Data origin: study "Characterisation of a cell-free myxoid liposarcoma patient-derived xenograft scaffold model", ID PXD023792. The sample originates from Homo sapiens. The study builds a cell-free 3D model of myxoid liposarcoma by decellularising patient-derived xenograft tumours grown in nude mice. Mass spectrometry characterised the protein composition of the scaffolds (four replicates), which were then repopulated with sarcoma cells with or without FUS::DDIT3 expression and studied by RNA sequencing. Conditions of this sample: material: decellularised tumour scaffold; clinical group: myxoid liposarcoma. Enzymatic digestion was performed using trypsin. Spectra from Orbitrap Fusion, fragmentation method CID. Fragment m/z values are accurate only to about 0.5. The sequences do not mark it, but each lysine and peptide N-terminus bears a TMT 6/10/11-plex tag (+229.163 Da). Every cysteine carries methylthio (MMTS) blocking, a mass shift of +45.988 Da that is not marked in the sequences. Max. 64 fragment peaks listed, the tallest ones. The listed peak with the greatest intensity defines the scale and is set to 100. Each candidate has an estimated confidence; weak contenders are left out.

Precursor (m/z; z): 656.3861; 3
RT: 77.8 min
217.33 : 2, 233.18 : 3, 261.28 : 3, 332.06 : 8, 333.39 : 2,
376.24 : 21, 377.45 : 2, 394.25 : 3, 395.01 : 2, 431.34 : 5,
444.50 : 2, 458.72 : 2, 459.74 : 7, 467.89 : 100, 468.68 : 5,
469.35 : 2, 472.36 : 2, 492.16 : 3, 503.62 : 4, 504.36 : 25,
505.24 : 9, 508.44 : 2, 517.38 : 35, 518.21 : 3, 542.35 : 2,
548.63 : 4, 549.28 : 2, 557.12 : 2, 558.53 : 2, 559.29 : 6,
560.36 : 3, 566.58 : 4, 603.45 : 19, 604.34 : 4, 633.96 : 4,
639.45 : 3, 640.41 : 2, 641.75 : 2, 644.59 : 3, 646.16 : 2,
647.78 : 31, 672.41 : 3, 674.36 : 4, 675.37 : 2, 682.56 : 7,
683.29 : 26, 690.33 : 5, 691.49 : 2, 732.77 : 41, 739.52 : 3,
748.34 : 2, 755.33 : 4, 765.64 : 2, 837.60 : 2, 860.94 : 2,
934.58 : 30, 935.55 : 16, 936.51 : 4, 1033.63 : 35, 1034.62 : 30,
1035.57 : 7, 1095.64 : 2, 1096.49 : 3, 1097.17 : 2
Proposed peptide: YVPTPFVPYAVQK (almost certain)
Calculated monoisotopic mass: 1966.1334 Da; Explained intensity: 67%; Backbone bonds with an ion: 6 of 12
Fragment matches:
ion	m/z
b6++ or y6++	467.89
b11++	732.77
y7++ or b7++	517.38
y7 or b7	1033.63
b9++	647.78
y6 or b6	934.58
b10++	683.29
y2	504.36
y1	376.24
y3	603.45
y2 isotope	505.24
b4	690.33
y3 isotope	604.34
y9++	639.45
b4-H2O	672.41
b4 isotope	691.49
y5	837.60